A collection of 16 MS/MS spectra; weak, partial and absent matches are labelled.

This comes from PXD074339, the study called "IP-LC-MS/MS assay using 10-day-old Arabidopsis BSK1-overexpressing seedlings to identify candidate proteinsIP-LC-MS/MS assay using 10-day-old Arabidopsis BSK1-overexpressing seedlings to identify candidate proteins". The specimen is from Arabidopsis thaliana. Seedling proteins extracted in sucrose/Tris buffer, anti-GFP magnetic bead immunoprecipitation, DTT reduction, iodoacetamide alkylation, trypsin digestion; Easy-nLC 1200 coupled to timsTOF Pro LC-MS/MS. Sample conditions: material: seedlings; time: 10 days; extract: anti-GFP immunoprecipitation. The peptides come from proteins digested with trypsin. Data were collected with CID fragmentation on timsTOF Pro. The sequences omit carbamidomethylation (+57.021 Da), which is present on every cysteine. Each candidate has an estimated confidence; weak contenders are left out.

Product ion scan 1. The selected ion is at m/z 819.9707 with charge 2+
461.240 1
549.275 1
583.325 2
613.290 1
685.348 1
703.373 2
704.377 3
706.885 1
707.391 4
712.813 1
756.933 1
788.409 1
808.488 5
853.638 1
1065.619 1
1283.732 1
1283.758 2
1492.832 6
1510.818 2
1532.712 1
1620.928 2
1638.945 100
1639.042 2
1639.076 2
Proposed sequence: IIEFAEKPKGEHLK
Reliability: highly likely, 90%
Also possible: none
Calculated mass: 1637.9141 Da
Observed mass: 1637.927 Da
What each peak is:
461.240 1 unknown
549.275 1 unknown
583.325 2 y5
613.290 1 unknown
685.348 1 unknown
703.373 2 b6
704.377 3 unknown
706.885 1 y12++
707.391 4 unknown
712.813 1 unknown
756.933 1 unknown
788.409 1 unknown
808.488 5 y7
853.638 1 unknown
1065.619 1 y9
1283.732 1 y11
1283.758 2 unknown
1492.832 6 b13
1510.818 2 unknown
1532.712 1 unknown
1620.928 2 unknown
1638.945 100 parent
1639.042 2 unknown
1639.076 2 unknown

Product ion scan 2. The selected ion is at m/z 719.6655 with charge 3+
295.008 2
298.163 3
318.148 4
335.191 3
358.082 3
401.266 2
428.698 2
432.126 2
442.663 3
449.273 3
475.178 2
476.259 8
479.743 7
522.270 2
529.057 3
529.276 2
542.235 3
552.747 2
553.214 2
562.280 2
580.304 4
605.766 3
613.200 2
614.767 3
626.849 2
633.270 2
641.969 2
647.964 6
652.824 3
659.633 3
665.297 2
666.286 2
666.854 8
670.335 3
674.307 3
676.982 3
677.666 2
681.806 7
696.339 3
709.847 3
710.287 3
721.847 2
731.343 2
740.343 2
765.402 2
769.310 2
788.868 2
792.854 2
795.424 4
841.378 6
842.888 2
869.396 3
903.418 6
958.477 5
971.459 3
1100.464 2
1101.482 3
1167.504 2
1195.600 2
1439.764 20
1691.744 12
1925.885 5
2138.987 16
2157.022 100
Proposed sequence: KSHLDDVYVEDDQHDSVR
Reliability: highly likely, 90%
Also possible: none
Calculated mass: 2155.9770 Da
Observed mass: 2155.975 Da
What each peak is:
295.008 2 unknown
298.163 3 unknown
318.148 4 unknown
335.191 3 b3-H2O
358.082 3 unknown
401.266 2 unknown
428.698 2 y7++
432.126 2 unknown
442.663 3 unknown
449.273 3 unknown
475.178 2 unknown
476.259 8 y4
479.743 7 b8++
522.270 2 unknown
529.057 3 unknown
529.276 2 b9++
542.235 3 y9-NH3++
552.747 2 unknown
553.214 2 unknown
562.280 2 unknown
580.304 4 unknown
605.766 3 unknown
613.200 2 unknown
614.767 3 unknown
626.849 2 unknown
633.270 2 unknown
641.969 2 unknown
647.964 6 y16+++
652.824 3 unknown
659.633 3 unknown
665.297 2 unknown
666.286 2 unknown
666.854 8 unknown
670.335 3 unknown
674.307 3 unknown
676.982 3 unknown
677.666 2 unknown
681.806 7 y11++
696.339 3 b6
709.847 3 unknown
710.287 3 unknown
721.847 2 unknown
731.343 2 y12++
740.343 2 unknown
765.402 2 unknown
769.310 2 unknown
788.868 2 y13++
792.854 2 unknown
795.424 4 b7
841.378 6 b14++
842.888 2 unknown
869.396 3 unknown
903.418 6 unknown
958.477 5 b8
971.459 3 y16++
1100.464 2 y9
1101.482 3 unknown
1167.504 2 unknown
1195.600 2 unknown
1439.764 20 unknown
1691.744 12 y14
1925.885 5 unknown
2138.987 16 unknown
2157.022 100 parent

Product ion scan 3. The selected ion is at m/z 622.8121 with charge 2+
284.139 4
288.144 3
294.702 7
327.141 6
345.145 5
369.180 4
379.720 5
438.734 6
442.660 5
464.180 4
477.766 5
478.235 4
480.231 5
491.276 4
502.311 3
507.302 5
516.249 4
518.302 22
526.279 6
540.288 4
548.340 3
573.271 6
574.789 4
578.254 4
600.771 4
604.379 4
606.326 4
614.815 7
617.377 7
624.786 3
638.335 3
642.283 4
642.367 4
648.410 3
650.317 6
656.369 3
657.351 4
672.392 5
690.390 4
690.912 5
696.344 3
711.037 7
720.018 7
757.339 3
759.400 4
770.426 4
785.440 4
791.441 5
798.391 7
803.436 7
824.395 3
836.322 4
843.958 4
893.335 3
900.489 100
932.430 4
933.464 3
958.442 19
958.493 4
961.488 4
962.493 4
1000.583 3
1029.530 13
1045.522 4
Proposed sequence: NTEPGEVTLER
Reliability: highly likely, 90%
Also possible: none
Calculated mass: 1243.6044 Da
Observed mass: 1243.610 Da
What each peak is:
284.139 4 unknown
288.144 3 unknown
294.702 7 unknown
327.141 6 unknown
345.145 5 b3
369.180 4 unknown
379.720 5 unknown
438.734 6 unknown
442.660 5 unknown
464.180 4 unknown
477.766 5 unknown
478.235 4 unknown
480.231 5 unknown
491.276 4 unknown
502.311 3 unknown
507.302 5 unknown
516.249 4 unknown
518.302 22 y4
526.279 6 unknown
540.288 4 unknown
548.340 3 unknown
573.271 6 unknown
574.789 4 unknown
578.254 4 unknown
600.771 4 unknown
604.379 4 unknown
606.326 4 unknown
614.815 7 unknown
617.377 7 y5
624.786 3 unknown
638.335 3 unknown
642.283 4 unknown
642.367 4 unknown
648.410 3 unknown
650.317 6 unknown
656.369 3 unknown
657.351 4 unknown
672.392 5 unknown
690.390 4 unknown
690.912 5 unknown
696.344 3 unknown
711.037 7 unknown
720.018 7 unknown
757.339 3 unknown
759.400 4 unknown
770.426 4 unknown
785.440 4 unknown
791.441 5 unknown
798.391 7 unknown
803.436 7 y7
824.395 3 unknown
836.322 4 unknown
843.958 4 unknown
893.335 3 unknown
900.489 100 y8
932.430 4 unknown
933.464 3 unknown
958.442 19 unknown
958.493 4 unknown
961.488 4 unknown
962.493 4 unknown
1000.583 3 unknown
1029.530 13 y9
1045.522 4 unknown

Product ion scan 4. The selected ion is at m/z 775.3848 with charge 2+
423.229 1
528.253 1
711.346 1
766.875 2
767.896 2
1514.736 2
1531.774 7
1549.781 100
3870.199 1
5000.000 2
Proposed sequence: EKNEAVRGQDFEK
Reliability: about even, 60%
Also possible: none
Observed mass: 1548.755 Da
What each peak is:
423.229 1 y3
528.253 1 unknown
711.346 1 unknown
766.875 2 parent-NH3++
767.896 2 unknown
1514.736 2 unknown
1531.774 7 unknown
1549.781 100 unknown
3870.199 1 unknown
5000.000 2 unknown

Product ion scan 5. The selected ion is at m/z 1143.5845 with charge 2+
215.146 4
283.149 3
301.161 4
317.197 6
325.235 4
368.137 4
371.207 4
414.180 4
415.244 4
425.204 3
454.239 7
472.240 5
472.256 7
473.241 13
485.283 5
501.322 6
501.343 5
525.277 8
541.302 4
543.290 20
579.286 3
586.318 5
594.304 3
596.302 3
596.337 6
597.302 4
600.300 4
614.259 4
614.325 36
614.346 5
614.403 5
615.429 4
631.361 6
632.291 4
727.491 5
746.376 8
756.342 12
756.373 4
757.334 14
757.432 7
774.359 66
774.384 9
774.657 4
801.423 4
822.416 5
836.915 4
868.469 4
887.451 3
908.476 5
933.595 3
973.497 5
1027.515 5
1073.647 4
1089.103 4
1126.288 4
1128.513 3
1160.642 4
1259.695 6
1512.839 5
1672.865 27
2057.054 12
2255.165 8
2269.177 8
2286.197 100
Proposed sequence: TQLEAACPGVVSCADILALAAR
Reliability: highly likely, 90%
Also possible: none
Calculated mass: 2285.1508 Da
Observed mass: 2285.154 Da
What each peak is:
215.146 4 unknown
283.149 3 unknown
301.161 4 unknown
317.197 6 y3
325.235 4 unknown
368.137 4 unknown
371.207 4 unknown
414.180 4 unknown
415.244 4 unknown
425.204 3 unknown
454.239 7 b4-H2O
472.240 5 b4
472.256 7 unknown
473.241 13 unknown
485.283 5 unknown
501.322 6 y5
501.343 5 unknown
525.277 8 b5-H2O
541.302 4 unknown
543.290 20 b5
579.286 3 unknown
586.318 5 unknown
594.304 3 unknown
596.302 3 b6-H2O
596.337 6 unknown
597.302 4 b6-NH3
600.300 4 unknown
614.259 4 unknown
614.325 36 b6
614.346 5 unknown
614.403 5 y6
615.429 4 unknown
631.361 6 unknown
632.291 4 unknown
727.491 5 y7
746.376 8 unknown
756.342 12 b7-H2O
756.373 4 unknown
757.334 14 b7-NH3
757.432 7 unknown
774.359 66 b7
774.384 9 unknown
774.657 4 unknown
801.423 4 unknown
822.416 5 unknown
836.915 4 unknown
868.469 4 unknown
887.451 3 unknown
908.476 5 unknown
933.595 3 unknown
973.497 5 unknown
1027.515 5 b10
1073.647 4 unknown
1089.103 4 unknown
1126.288 4 unknown
1128.513 3 unknown
1160.642 4 y11
1259.695 6 y12
1512.839 5 y15
1672.865 27 y16
2057.054 12 y20
2255.165 8 unknown
2269.177 8 unknown
2286.197 100 parent

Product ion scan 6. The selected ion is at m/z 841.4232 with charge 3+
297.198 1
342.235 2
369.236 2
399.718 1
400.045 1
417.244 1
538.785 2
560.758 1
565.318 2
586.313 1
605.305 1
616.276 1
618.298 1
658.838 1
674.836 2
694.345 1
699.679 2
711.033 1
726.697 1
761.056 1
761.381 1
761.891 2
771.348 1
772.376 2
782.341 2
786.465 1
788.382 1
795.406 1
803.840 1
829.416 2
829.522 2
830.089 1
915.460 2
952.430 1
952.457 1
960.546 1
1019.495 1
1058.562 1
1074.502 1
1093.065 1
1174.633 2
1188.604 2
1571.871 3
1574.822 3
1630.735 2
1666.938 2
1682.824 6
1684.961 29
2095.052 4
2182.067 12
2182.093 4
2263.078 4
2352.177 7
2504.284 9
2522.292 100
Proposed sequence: GIAVSHEEEPWLVDENRTEALK
Reliability: highly likely, 90%
Also possible: none
Calculated mass: 2521.2449 Da
Observed mass: 2521.248 Da
What each peak is:
297.198 1 unknown
342.235 2 unknown
369.236 2 unknown
399.718 1 unknown
400.045 1 unknown
417.244 1 unknown
538.785 2 unknown
560.758 1 unknown
565.318 2 b6
586.313 1 unknown
605.305 1 unknown
616.276 1 unknown
618.298 1 b11++
658.838 1 unknown
674.836 2 b12++
694.345 1 b7
699.679 2 unknown
711.033 1 unknown
726.697 1 unknown
761.056 1 unknown
761.381 1 unknown
761.891 2 unknown
771.348 1 unknown
772.376 2 unknown
782.341 2 unknown
786.465 1 unknown
788.382 1 unknown
795.406 1 unknown
803.840 1 unknown
829.416 2 unknown
829.522 2 unknown
830.089 1 unknown
915.460 2 unknown
952.430 1 b9
952.457 1 unknown
960.546 1 unknown
1019.495 1 unknown
1058.562 1 unknown
1074.502 1 unknown
1093.065 1 unknown
1174.633 2 y10
1188.604 2 b21++
1571.871 3 unknown
1574.822 3 unknown
1630.735 2 unknown
1666.938 2 unknown
1682.824 6 y14-NH3
1684.961 29 unknown
2095.052 4 y17
2182.067 12 y18
2182.093 4 unknown
2263.078 4 b20
2352.177 7 y20
2504.284 9 unknown
2522.292 100 parent

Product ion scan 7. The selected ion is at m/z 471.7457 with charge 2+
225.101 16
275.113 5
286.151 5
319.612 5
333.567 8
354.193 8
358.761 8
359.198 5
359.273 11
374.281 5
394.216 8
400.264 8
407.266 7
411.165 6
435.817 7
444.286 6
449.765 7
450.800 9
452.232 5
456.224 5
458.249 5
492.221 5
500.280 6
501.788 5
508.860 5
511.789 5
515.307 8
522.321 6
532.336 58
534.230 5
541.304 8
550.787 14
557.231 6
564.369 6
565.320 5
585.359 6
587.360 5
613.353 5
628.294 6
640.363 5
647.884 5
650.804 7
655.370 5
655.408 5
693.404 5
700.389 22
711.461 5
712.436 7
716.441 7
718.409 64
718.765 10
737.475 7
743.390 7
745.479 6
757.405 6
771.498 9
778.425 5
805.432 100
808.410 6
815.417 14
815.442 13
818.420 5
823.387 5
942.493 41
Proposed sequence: HSADLLMR
Reliability: more likely than not, 65%
Also possible: none
Observed mass: 941.477 Da
What each peak is:
225.101 16 b2
275.113 5 unknown
286.151 5 unknown
319.612 5 unknown
333.567 8 unknown
354.193 8 unknown
358.761 8 unknown
359.198 5 unknown
359.273 11 unknown
374.281 5 unknown
394.216 8 y7-H2O++
400.264 8 unknown
407.266 7 unknown
411.165 6 b4
435.817 7 unknown
444.286 6 unknown
449.765 7 unknown
450.800 9 unknown
452.232 5 unknown
456.224 5 unknown
458.249 5 unknown
492.221 5 unknown
500.280 6 unknown
501.788 5 unknown
508.860 5 unknown
511.789 5 unknown
515.307 8 y4-NH3
522.321 6 unknown
532.336 58 y4
534.230 5 unknown
541.304 8 unknown
550.787 14 unknown
557.231 6 unknown
564.369 6 unknown
565.320 5 unknown
585.359 6 unknown
587.360 5 unknown
613.353 5 unknown
628.294 6 unknown
640.363 5 unknown
647.884 5 unknown
650.804 7 unknown
655.370 5 unknown
655.408 5 unknown
693.404 5 unknown
700.389 22 y6-H2O
711.461 5 unknown
712.436 7 unknown
716.441 7 unknown
718.409 64 unknown
718.765 10 unknown
737.475 7 unknown
743.390 7 unknown
745.479 6 unknown
757.405 6 unknown
771.498 9 unknown
778.425 5 unknown
805.432 100 y7
808.410 6 unknown
815.417 14 unknown
815.442 13 unknown
818.420 5 unknown
823.387 5 unknown
942.493 41 unknown

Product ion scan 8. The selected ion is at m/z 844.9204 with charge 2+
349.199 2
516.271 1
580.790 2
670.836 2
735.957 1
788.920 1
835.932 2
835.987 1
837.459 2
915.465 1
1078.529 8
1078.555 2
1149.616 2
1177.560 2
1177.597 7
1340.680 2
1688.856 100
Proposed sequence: (+42.01)-ATTLSRDQYVYMAK
Reliability: highly likely, 90%
Also possible: none
Calculated mass: 1687.8240 Da
Observed mass: 1687.826 Da
What each peak is:
349.199 2 unknown
516.271 1 b5
580.790 2 b10-NH3++
670.836 2 b11++
735.957 1 unknown
788.920 1 unknown
835.932 2 parent-H2O++
835.987 1 unknown
837.459 2 unknown
915.465 1 b8
1078.529 8 b9
1078.555 2 unknown
1149.616 2 unknown
1177.560 2 unknown
1177.597 7 b10
1340.680 2 unknown
1688.856 100 parent

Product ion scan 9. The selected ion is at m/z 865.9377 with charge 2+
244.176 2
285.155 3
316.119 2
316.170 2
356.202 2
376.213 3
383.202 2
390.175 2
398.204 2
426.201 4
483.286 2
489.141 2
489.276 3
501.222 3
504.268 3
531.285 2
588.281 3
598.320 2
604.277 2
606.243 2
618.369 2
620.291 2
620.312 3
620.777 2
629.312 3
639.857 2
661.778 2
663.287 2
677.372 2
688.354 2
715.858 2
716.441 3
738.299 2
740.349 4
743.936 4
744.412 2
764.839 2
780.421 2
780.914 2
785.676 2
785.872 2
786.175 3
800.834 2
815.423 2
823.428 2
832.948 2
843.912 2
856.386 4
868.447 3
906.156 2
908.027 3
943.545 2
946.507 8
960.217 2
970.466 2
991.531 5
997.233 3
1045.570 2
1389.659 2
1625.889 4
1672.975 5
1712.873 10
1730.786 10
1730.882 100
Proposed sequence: GNLASENVDDVKISNR
Reliability: highly likely, 90%
Also possible: none
Calculated mass: 1729.8595 Da
Observed mass: 1729.861 Da
What each peak is:
244.176 2 unknown
285.155 3 b3
316.119 2 unknown
316.170 2 unknown
356.202 2 unknown
376.213 3 unknown
383.202 2 unknown
390.175 2 unknown
398.204 2 unknown
426.201 4 b5-NH3
483.286 2 unknown
489.141 2 unknown
489.276 3 y4
501.222 3 unknown
504.268 3 unknown
531.285 2 unknown
588.281 3 unknown
598.320 2 unknown
604.277 2 unknown
606.243 2 unknown
618.369 2 unknown
620.291 2 unknown
620.312 3 unknown
620.777 2 unknown
629.312 3 unknown
639.857 2 unknown
661.778 2 unknown
663.287 2 unknown
677.372 2 unknown
688.354 2 y12++
715.858 2 unknown
716.441 3 y6
738.299 2 unknown
740.349 4 unknown
743.936 4 unknown
744.412 2 unknown
764.839 2 unknown
780.421 2 unknown
780.914 2 unknown
785.676 2 unknown
785.872 2 unknown
786.175 3 unknown
800.834 2 unknown
815.423 2 unknown
823.428 2 unknown
832.948 2 unknown
843.912 2 unknown
856.386 4 unknown
868.447 3 unknown
906.156 2 unknown
908.027 3 unknown
943.545 2 unknown
946.507 8 y8
960.217 2 unknown
970.466 2 unknown
991.531 5 unknown
997.233 3 unknown
1045.570 2 y9
1389.659 2 unknown
1625.889 4 unknown
1672.975 5 unknown
1712.873 10 unknown
1730.786 10 unknown
1730.882 100 parent

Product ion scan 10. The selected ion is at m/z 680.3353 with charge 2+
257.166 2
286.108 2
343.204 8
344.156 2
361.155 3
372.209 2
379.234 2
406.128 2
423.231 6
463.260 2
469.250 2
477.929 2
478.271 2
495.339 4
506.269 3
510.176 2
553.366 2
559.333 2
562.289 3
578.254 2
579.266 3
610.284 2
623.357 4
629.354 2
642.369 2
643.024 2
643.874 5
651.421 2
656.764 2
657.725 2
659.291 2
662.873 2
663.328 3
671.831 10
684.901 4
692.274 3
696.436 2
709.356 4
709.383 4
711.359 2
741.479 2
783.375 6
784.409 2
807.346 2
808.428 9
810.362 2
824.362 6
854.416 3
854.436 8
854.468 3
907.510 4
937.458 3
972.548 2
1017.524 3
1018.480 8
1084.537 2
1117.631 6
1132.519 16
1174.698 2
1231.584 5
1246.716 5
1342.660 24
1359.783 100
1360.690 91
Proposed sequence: KVDYACSLFEK
Reliability: almost certain, 99%
Also possible: none
Calculated mass: 1358.6540 Da
Observed mass: 1358.656 Da
What each peak is:
257.166 2 unknown
286.108 2 unknown
343.204 8 b3
344.156 2 unknown
361.155 3 unknown
372.209 2 unknown
379.234 2 unknown
406.128 2 unknown
423.231 6 y3
463.260 2 unknown
469.250 2 unknown
477.929 2 unknown
478.271 2 a4
495.339 4 unknown
506.269 3 b4
510.176 2 unknown
553.366 2 unknown
559.333 2 unknown
562.289 3 unknown
578.254 2 unknown
579.266 3 unknown
610.284 2 unknown
623.357 4 y5
629.354 2 unknown
642.369 2 unknown
643.024 2 unknown
643.874 5 unknown
651.421 2 unknown
656.764 2 unknown
657.725 2 unknown
659.291 2 unknown
662.873 2 unknown
663.328 3 unknown
671.831 10 parent-NH3++
684.901 4 unknown
692.274 3 unknown
696.436 2 unknown
709.356 4 unknown
709.383 4 unknown
711.359 2 unknown
741.479 2 unknown
783.375 6 y6
784.409 2 unknown
807.346 2 b7-NH3
808.428 9 unknown
810.362 2 unknown
824.362 6 b7
854.416 3 y7
854.436 8 unknown
854.468 3 unknown
907.510 4 unknown
937.458 3 b8
972.548 2 unknown
1017.524 3 unknown
1018.480 8 unknown
1084.537 2 b9
1117.631 6 unknown
1132.519 16 y9
1174.698 2 unknown
1231.584 5 y10
1246.716 5 unknown
1342.660 24 unknown
1359.783 100 unknown
1360.690 91 unknown

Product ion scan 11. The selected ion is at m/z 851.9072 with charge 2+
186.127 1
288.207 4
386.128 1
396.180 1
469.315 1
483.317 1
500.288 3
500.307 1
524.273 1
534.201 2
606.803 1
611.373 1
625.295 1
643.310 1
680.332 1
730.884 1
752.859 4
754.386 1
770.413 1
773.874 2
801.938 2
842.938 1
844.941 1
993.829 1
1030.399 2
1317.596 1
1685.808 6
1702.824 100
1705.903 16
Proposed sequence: LSGKPQTSECDPDLR
Reliability: about even, 60%
Also possible: none
Observed mass: 1701.800 Da
What each peak is:
186.127 1 unknown
288.207 4 y2
386.128 1 unknown
396.180 1 unknown
469.315 1 unknown
483.317 1 unknown
500.288 3 y4
500.307 1 unknown
524.273 1 unknown
534.201 2 unknown
606.803 1 unknown
611.373 1 unknown
625.295 1 unknown
643.310 1 unknown
680.332 1 unknown
730.884 1 unknown
752.859 4 unknown
754.386 1 unknown
770.413 1 unknown
773.874 2 unknown
801.938 2 unknown
842.938 1 unknown
844.941 1 unknown
993.829 1 unknown
1030.399 2 unknown
1317.596 1 y11
1685.808 6 unknown
1702.824 100 unknown
1705.903 16 unknown

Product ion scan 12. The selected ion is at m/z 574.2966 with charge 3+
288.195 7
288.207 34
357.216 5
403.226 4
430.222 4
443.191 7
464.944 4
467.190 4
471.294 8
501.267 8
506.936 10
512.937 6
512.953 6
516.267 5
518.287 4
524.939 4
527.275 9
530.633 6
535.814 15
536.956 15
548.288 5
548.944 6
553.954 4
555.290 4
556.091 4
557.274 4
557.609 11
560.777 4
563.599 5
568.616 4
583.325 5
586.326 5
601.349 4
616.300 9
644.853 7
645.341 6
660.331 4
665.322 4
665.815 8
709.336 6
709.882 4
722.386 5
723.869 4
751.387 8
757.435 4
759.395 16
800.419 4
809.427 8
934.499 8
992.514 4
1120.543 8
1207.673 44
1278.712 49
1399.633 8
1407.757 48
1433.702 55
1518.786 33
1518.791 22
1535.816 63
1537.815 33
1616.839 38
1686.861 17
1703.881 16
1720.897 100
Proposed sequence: NAQEAHEAIRPTDIR
Reliability: almost certain, 99%
Also possible: none
Calculated mass: 1719.8652 Da
Observed mass: 1719.868 Da
What each peak is:
288.195 7 unknown
288.207 34 y2
357.216 5 unknown
403.226 4 unknown
430.222 4 unknown
443.191 7 b4
464.944 4 unknown
467.190 4 unknown
471.294 8 y8++
501.267 8 unknown
506.936 10 unknown
512.937 6 unknown
512.953 6 unknown
516.267 5 unknown
518.287 4 unknown
524.939 4 unknown
527.275 9 unknown
530.633 6 unknown
535.814 15 y9++
536.956 15 unknown
548.288 5 unknown
548.944 6 unknown
553.954 4 unknown
555.290 4 unknown
556.091 4 unknown
557.274 4 unknown
557.609 11 unknown
560.777 4 b10++
563.599 5 unknown
568.616 4 unknown
583.325 5 y5-H2O
586.326 5 unknown
601.349 4 y5
616.300 9 unknown
644.853 7 unknown
645.341 6 unknown
660.331 4 unknown
665.322 4 unknown
665.815 8 unknown
709.336 6 unknown
709.882 4 unknown
722.386 5 unknown
723.869 4 unknown
751.387 8 unknown
757.435 4 y6
759.395 16 y13-H2O++
800.419 4 unknown
809.427 8 unknown
934.499 8 unknown
992.514 4 unknown
1120.543 8 unknown
1207.673 44 y10
1278.712 49 y11
1399.633 8 unknown
1407.757 48 y12
1433.702 55 b13
1518.786 33 y13-NH3
1518.791 22 unknown
1535.816 63 y13
1537.815 33 unknown
1616.839 38 unknown
1686.861 17 unknown
1703.881 16 unknown
1720.897 100 parent

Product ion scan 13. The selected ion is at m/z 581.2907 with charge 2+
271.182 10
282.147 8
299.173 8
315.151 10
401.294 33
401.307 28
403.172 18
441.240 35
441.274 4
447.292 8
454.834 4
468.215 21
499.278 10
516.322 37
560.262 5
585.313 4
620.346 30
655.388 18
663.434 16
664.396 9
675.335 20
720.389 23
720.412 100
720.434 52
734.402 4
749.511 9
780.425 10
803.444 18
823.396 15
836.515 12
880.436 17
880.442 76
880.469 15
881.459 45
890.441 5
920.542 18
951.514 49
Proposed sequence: (-17.03)-QAVCGFDLLR
Reliability: highly likely, 90%
Also possible: none
Calculated mass: 1160.5648 Da
Observed mass: 1160.567 Da
What each peak is:
271.182 10 y2-NH3
282.147 8 b3
299.173 8 unknown
315.151 10 unknown
401.294 33 y3
401.307 28 unknown
403.172 18 unknown
441.240 35 unknown
441.274 4 unknown
447.292 8 unknown
454.834 4 unknown
468.215 21 unknown
499.278 10 unknown
516.322 37 y4
560.262 5 unknown
585.313 4 unknown
620.346 30 unknown
655.388 18 unknown
663.434 16 unknown
664.396 9 unknown
675.335 20 unknown
720.389 23 unknown
720.412 100 y6
720.434 52 unknown
734.402 4 unknown
749.511 9 unknown
780.425 10 unknown
803.444 18 unknown
823.396 15 unknown
836.515 12 unknown
880.436 17 y7
880.442 76 unknown
880.469 15 unknown
881.459 45 unknown
890.441 5 unknown
920.542 18 unknown
951.514 49 unknown

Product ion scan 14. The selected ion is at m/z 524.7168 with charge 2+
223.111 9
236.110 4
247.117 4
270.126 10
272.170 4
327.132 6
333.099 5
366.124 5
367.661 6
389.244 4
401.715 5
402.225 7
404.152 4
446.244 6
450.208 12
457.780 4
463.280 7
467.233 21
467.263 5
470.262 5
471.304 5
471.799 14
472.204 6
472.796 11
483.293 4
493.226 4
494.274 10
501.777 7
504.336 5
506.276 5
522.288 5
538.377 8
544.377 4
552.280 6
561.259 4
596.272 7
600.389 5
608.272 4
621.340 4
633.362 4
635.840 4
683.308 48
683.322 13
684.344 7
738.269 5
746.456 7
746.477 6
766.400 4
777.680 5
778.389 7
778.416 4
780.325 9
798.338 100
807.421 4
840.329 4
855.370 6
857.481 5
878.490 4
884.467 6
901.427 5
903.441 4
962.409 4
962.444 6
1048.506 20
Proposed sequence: SYDSEYER
Reliability: almost certain, 99%
Also possible: none
Calculated mass: 1047.4145 Da
Observed mass: 1047.419 Da
What each peak is:
223.111 9 a2
236.110 4 unknown
247.117 4 unknown
270.126 10 unknown
272.170 4 unknown
327.132 6 unknown
333.099 5 unknown
366.124 5 b3
367.661 6 unknown
389.244 4 unknown
401.715 5 unknown
402.225 7 unknown
404.152 4 unknown
446.244 6 unknown
450.208 12 y3-NH3
457.780 4 unknown
463.280 7 unknown
467.233 21 y3
467.263 5 unknown
470.262 5 unknown
471.304 5 unknown
471.799 14 unknown
472.204 6 y7-H2O++
472.796 11 unknown
483.293 4 unknown
493.226 4 unknown
494.274 10 unknown
501.777 7 unknown
504.336 5 unknown
506.276 5 unknown
522.288 5 unknown
538.377 8 unknown
544.377 4 unknown
552.280 6 unknown
561.259 4 unknown
596.272 7 y4
600.389 5 unknown
608.272 4 unknown
621.340 4 unknown
633.362 4 unknown
635.840 4 unknown
683.308 48 y5
683.322 13 unknown
684.344 7 unknown
738.269 5 unknown
746.456 7 unknown
746.477 6 unknown
766.400 4 unknown
777.680 5 unknown
778.389 7 unknown
778.416 4 unknown
780.325 9 y6-H2O
798.338 100 y6
807.421 4 unknown
840.329 4 unknown
855.370 6 unknown
857.481 5 unknown
878.490 4 unknown
884.467 6 unknown
901.427 5 unknown
903.441 4 unknown
962.409 4 unknown
962.444 6 unknown
1048.506 20 unknown

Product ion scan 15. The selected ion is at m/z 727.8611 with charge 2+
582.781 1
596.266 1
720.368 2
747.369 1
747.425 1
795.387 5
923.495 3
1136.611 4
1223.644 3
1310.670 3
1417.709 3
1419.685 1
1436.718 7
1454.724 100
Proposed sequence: GSSSGGVKSSGGSSSVK
Reliability: highly likely, 90%
Also possible: none
Calculated mass: 1453.7009 Da
Observed mass: 1453.708 Da
What each peak is:
582.781 1 unknown
596.266 1 b15-H2O++
720.368 2 unknown
747.369 1 b9
747.425 1 unknown
795.387 5 y9
923.495 3 y10
1136.611 4 y13
1223.644 3 y14
1310.670 3 y15
1417.709 3 unknown
1419.685 1 unknown
1436.718 7 unknown
1454.724 100 parent

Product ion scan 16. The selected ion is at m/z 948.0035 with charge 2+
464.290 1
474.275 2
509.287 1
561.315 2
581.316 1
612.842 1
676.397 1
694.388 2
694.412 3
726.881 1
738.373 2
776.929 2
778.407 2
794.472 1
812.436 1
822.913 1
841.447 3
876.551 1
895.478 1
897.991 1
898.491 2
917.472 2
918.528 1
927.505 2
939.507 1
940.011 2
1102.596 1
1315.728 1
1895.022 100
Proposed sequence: TLGATHIVNAAKEDAVER
Reliability: highly likely, 90%
Also possible: none
Calculated mass: 1893.9908 Da
Observed mass: 1893.992 Da
What each peak is:
464.290 1 unknown
474.275 2 y4
509.287 1 unknown
561.315 2 unknown
581.316 1 b6
612.842 1 unknown
676.397 1 b7-H2O
694.388 2 b7
694.412 3 unknown
726.881 1 unknown
738.373 2 b15-NH3++
776.929 2 y14++
778.407 2 unknown
794.472 1 unknown
812.436 1 y15++
822.913 1 unknown
841.447 3 unknown
876.551 1 unknown
895.478 1 unknown
897.991 1 unknown
898.491 2 unknown
917.472 2 y8
918.528 1 unknown
927.505 2 unknown
939.507 1 parent-NH3++
940.011 2 parent-NH3++ 13C
1102.596 1 unknown
1315.728 1 unknown
1895.022 100 parent